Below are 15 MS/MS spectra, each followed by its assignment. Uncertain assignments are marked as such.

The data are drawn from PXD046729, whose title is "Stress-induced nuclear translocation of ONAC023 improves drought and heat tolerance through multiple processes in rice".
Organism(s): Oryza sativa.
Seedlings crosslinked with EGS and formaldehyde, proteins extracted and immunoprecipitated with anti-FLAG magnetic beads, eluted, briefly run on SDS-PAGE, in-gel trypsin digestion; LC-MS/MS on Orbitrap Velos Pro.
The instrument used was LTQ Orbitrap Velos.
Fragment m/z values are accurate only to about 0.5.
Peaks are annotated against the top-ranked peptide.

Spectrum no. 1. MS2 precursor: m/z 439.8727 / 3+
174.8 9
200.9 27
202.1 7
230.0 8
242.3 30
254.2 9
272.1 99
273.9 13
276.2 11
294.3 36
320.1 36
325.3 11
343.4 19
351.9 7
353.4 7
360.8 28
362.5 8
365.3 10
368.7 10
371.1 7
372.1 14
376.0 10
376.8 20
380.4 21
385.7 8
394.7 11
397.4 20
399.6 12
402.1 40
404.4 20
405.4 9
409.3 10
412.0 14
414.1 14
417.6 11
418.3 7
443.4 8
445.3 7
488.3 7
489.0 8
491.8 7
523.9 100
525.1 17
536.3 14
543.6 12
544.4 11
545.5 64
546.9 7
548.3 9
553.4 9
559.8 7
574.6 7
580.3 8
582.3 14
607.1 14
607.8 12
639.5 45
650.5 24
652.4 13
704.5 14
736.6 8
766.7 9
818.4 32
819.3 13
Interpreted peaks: none made
What it could be: unassigned

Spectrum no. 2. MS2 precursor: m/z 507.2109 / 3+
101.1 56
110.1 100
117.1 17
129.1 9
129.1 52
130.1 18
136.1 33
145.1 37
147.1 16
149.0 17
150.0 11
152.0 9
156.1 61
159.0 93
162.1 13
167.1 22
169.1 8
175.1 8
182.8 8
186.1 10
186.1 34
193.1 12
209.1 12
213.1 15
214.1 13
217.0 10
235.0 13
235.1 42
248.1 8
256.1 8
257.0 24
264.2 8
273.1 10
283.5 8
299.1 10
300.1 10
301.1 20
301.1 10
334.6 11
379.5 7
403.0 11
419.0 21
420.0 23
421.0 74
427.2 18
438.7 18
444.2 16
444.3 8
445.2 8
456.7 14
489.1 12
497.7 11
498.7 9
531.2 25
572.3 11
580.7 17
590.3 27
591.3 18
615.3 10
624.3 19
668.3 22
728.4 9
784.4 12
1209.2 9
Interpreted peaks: none made
What it could be: unassigned

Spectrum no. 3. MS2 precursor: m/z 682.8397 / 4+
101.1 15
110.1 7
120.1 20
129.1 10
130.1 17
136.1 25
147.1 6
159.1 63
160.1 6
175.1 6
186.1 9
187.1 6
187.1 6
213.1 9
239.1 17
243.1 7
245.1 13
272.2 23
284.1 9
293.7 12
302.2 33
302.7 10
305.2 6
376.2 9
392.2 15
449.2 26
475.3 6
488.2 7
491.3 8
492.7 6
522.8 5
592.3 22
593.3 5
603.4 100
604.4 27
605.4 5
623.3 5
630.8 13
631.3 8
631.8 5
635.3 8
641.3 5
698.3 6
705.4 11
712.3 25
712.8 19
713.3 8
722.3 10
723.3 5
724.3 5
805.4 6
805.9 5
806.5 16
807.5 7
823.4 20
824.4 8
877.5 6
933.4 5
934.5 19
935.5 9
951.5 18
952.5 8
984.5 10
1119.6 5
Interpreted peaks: none made
What it could be: no reliable match

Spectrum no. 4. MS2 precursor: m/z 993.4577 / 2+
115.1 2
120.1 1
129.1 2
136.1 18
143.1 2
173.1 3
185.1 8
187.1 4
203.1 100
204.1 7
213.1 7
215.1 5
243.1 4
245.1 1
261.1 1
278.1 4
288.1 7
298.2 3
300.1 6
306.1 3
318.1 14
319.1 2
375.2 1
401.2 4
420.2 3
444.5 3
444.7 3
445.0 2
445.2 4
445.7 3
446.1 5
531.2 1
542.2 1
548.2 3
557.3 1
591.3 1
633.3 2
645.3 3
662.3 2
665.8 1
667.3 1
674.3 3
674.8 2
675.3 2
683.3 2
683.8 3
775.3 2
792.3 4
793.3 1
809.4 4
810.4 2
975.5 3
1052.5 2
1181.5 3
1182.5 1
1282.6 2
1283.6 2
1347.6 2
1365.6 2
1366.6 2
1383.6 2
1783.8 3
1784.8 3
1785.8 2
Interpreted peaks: none made
What it could be: unassigned

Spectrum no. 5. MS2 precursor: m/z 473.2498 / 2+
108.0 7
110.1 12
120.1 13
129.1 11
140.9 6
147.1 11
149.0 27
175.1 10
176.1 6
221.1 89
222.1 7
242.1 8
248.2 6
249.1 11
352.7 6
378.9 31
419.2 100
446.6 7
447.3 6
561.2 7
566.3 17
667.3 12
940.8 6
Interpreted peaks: none made
What it could be: not identified

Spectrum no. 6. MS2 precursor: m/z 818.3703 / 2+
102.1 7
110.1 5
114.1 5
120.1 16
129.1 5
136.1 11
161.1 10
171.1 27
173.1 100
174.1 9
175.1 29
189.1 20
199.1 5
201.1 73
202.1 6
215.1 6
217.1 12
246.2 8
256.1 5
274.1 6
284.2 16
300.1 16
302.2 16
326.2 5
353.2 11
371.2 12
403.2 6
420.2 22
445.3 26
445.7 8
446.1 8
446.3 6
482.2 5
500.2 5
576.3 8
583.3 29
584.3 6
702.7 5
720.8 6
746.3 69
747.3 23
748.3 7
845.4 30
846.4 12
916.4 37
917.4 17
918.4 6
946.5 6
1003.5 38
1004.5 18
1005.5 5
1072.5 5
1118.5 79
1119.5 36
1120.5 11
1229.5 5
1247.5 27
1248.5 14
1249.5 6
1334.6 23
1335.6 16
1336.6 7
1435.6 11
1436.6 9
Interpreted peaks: none made
What it could be: unassigned

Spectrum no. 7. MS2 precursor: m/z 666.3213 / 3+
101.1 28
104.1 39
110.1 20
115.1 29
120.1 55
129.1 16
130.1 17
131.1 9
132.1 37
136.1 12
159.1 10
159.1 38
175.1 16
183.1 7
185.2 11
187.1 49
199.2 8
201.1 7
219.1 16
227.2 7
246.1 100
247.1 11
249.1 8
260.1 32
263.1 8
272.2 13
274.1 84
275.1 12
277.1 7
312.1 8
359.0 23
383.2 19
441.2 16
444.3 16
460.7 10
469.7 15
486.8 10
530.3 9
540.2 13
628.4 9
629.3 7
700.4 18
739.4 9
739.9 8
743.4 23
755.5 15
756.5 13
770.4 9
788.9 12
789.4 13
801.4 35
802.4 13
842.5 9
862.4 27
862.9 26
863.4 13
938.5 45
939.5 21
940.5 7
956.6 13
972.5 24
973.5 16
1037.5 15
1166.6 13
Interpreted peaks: y4 540.2; y6 755.5; y7 842.5; y8 956.6; y14^2 788.9; y15^2 862.4; b2 175.1; b3 274.1; y1-18 129.1; y1-17 130.1; y8-18 938.5; y14-98^2 739.9; y2 or a3 246.1; imm. F 120.1; y8-18+i 939.5
What it could be:
* SSVFFSVTEGNSNTLT[Phospho]VK: 55%
* SSVFFSVTEGNSNT[Phospho]LTVK: 45%

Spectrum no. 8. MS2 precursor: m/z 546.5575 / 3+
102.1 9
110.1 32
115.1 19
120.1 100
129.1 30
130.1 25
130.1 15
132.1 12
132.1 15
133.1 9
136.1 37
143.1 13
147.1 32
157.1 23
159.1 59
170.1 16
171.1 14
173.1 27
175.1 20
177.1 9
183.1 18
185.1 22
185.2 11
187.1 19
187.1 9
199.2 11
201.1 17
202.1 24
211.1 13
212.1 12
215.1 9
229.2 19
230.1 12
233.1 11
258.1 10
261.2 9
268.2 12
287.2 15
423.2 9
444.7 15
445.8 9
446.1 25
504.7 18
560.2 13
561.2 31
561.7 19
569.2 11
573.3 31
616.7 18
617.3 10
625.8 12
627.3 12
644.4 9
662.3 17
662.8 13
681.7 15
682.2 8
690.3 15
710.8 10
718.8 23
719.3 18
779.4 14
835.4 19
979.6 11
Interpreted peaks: y1 147.1; y4 617.3; y8^2 560.2; y9^2 616.7; b2 258.1; b10^2 662.3; y1-18 129.1; imm. H 110.1; imm. F 120.1
What it could be:
* C[Carbamidomethyl]PFLMHM[Oxidation]SM[Oxidation]RS[Phospho]K isolated at M+1: 65%
* C[Carbamidomethyl]PFLM[Oxidation]HMSM[Oxidation]RS[Phospho]K isolated at M+1: 20%

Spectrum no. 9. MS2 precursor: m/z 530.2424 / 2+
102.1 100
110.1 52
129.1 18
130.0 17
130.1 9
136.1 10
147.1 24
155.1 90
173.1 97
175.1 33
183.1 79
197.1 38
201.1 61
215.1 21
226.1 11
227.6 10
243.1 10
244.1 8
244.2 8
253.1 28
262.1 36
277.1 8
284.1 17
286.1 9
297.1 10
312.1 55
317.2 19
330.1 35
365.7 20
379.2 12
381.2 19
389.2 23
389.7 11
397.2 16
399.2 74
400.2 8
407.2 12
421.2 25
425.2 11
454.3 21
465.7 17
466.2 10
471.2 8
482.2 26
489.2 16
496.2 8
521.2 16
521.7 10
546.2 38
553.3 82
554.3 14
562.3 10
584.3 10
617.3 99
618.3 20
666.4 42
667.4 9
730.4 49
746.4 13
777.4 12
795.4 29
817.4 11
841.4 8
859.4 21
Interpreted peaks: y1 175.1; y2 312.1; y3 425.2; y4 482.2; y5 553.3; y5^2 277.1; b6 746.4; y3-18 407.2; imm. H 110.1; y5+i 554.3
What it could be:
* Y[Phospho]FNAGLHR isolated at M+2: 98%
Calculated monoisotopic mass: 1056.4542 Da; Backbone bonds with an ion: 5 of 7

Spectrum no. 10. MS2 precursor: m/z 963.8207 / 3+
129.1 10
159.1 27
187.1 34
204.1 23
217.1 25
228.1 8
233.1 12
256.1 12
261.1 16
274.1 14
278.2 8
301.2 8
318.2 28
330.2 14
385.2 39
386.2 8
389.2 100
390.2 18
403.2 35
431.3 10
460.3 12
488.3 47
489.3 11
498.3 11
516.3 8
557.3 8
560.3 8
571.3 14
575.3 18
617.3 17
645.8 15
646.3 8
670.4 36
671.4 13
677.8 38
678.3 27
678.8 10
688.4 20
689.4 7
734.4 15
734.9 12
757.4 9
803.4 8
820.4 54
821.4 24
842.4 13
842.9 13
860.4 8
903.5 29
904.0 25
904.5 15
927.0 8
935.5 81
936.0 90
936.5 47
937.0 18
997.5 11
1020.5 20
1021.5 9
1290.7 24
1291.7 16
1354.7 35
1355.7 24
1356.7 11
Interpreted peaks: none made
What it could be: not identified

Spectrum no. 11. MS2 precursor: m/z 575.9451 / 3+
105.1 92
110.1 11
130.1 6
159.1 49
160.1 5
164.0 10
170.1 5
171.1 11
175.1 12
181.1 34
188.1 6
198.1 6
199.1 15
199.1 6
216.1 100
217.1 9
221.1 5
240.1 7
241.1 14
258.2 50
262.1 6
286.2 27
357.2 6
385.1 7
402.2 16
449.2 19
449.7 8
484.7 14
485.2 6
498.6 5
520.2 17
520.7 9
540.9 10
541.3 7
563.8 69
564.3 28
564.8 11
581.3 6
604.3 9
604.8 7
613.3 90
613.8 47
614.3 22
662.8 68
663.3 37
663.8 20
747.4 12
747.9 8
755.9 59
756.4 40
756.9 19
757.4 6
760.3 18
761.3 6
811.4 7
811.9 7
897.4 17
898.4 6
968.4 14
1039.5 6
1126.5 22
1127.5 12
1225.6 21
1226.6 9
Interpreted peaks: y1 175.1; y6 760.3; y7 897.4; y7^2 449.2; y10 1126.5; y10^2 563.8; y11 1225.6; y11^2 613.3; y12^2 662.8; b3 402.2; b13^2 747.9; y11-18^2 604.3; b3-17 385.1; b8-18 811.4; b14-98^3 485.2; imm. H 110.1; y6+i 761.3; y7+i 898.4; y10+i 1127.5; y11+i 1226.6
What it could be:
* C[Carbamidomethyl]KLVVDGGHT[Phospho]PLHGR: 98%
Calculated monoisotopic mass: 1724.8182 Da; Backbone bonds with an ion: 7 of 14

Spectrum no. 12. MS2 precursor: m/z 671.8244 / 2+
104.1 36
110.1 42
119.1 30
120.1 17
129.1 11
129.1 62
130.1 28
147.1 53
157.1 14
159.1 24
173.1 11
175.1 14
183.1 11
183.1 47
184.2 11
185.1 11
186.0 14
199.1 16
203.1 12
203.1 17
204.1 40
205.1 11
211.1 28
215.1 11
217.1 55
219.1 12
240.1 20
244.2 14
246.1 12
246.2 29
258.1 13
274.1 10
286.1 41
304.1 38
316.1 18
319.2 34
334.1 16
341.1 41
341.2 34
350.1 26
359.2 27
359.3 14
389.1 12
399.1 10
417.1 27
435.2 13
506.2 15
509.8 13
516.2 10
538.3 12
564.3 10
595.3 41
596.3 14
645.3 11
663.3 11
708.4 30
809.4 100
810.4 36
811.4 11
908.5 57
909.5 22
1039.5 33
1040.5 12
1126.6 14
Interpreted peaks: none made
What it could be: no reliable match

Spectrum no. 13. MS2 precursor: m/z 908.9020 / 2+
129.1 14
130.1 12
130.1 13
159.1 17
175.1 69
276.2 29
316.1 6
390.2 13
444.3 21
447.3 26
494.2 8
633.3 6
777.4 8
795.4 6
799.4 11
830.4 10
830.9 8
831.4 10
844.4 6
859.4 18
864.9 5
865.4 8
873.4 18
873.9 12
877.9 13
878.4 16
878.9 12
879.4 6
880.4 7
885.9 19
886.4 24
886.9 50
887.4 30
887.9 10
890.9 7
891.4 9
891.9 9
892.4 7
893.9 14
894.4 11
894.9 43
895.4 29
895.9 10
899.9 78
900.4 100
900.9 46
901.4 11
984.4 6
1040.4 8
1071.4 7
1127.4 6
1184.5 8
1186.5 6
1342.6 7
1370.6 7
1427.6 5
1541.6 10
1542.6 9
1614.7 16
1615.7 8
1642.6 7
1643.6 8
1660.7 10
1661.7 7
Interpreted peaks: none made
What it could be: no confident match

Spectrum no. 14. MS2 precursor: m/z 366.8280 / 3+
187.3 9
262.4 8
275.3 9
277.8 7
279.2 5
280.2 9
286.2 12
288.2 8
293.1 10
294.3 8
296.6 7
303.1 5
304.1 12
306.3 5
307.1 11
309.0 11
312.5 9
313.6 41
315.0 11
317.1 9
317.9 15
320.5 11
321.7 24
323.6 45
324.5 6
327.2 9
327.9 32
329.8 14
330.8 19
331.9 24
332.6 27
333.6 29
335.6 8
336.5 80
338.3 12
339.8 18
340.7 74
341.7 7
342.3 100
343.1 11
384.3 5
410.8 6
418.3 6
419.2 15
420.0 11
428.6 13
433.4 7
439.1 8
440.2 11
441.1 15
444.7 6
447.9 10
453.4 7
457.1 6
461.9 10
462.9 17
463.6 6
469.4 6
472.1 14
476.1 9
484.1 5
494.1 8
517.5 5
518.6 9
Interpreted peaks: none made
What it could be: no reliable match

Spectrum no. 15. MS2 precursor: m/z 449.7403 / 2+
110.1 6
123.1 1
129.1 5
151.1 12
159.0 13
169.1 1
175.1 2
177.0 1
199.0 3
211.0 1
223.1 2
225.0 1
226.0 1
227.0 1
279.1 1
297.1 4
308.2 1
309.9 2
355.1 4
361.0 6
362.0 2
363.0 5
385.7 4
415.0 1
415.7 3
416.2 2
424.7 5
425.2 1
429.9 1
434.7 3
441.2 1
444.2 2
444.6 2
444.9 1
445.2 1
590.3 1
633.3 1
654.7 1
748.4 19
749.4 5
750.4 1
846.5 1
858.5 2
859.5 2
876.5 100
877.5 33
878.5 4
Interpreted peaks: none made
What it could be: no reliable match